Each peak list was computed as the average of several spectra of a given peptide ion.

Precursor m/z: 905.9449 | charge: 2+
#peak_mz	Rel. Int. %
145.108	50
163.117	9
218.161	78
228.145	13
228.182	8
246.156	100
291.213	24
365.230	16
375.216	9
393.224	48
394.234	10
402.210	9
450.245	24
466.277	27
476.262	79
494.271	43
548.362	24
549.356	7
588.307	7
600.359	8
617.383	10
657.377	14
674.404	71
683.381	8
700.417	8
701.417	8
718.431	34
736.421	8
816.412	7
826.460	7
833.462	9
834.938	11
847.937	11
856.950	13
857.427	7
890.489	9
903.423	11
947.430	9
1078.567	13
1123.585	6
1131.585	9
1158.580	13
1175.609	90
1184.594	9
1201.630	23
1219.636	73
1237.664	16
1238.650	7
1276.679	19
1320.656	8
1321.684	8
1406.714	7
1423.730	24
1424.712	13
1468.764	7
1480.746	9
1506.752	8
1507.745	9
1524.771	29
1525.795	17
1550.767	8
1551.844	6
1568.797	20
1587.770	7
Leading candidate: [iTRAQ4plex]-TFTPSTTDTS[Phospho]TRK[iTRAQ4plex]
Chance of being right: 85%
Alternative assignments: [iTRAQ4plex]-TFTPSTTDT[Phospho]STRK[iTRAQ4plex] (confidence 10%)
The fragments leave the site open.
Calculated monoisotopic mass: 1809.8753 Da
Source protein: C5a anaphylatoxin chemotactic receptor 1 (C5ar1, P30993)
Stretches of unproven order: P4-D8, T9-S10, T11-R12
What each peak is under the best match: 291.213 -> y_1, 548.362 -> y_3, 816.412 -> y_5, 246.156 -> b_1, 393.224 -> b_2, 494.271 -> b_3, 617.383 -> y_4-H3PO4, 718.431 -> y_5-H3PO4, 833.462 -> y_6-H3PO4, 1219.636 -> y_10-H3PO4, 375.216 -> b_2-H2O, 476.262 -> b_3-H2O, 218.161 -> a_1, 365.230 -> a_2, 466.277 -> a_3, 856.950 -> precursor-H3PO4++, 145.108 -> whole tag, 394.234 -> b_2 isotope

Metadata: Organism: Mus musculus. The fragments were produced by HCD.